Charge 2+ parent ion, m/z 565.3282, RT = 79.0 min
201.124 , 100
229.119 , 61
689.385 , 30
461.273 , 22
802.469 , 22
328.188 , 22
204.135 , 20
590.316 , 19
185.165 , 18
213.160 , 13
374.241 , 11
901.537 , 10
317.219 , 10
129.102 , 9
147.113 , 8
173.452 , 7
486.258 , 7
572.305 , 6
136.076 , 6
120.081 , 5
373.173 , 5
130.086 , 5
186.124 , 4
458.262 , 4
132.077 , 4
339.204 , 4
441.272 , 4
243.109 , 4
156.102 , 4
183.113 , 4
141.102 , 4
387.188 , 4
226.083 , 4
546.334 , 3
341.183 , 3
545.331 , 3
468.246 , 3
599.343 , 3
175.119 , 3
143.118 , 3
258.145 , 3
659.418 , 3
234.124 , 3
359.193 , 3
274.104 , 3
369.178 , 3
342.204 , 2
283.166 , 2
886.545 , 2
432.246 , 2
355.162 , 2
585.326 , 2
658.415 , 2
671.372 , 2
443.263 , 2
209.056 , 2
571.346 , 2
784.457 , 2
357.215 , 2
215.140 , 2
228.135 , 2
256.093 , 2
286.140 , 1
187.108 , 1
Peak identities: {"201.12": "a2", "229.12": "b2", "689.39": "y7", "461.27": "y5", "802.47": "y8", "328.19": "b3", "204.14": "y2", "590.32": "y6", "185.17": "int IV-CO", "213.16": "int IV", "374.24": "y4", "901.54": "y9", "317.22": "y3", "129.10": "y1-H2O", "147.11": "y1", "572.31": "y6-H2O", "373.17": "int VESG", "130.09": "y1-NH3", "186.12": "y2-H2O", "441.27": "b4", "387.19": "int ESGI", "258.15": "int SGI", "274.10": "int ESG", "342.20": "int LVE", "671.37": "y7-H2O", "443.26": "y5-H2O", "784.46": "y8-H2O", "357.22": "y4-NH3", "228.14": "int GIG", "256.09": "int ESG-H2O", "187.11": "y2-NH3"}
Interpretation: DIVLVESGIGK (very high)
Elemental formula: C50H88N12O17
Mass error: +2.5 ppm
Intensity explained: 80%
Bond coverage: 9 of 10
Organism: Fusobacterium nucleatum
Order not shown by the fragments: D1-I2

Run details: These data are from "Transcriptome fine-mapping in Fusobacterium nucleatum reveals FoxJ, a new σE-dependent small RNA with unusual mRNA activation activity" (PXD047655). Taxon: Fusobacterium nucleatum subsp. nucleatum ATCC 23726. Experimental condition: strain: ATCC 23726; material: cells; genome: NZ_CP028109.1. Cleavage enzyme: trypsin. For these measurements the instrument was Orbitrap Fusion and fragmentation was done by HCD.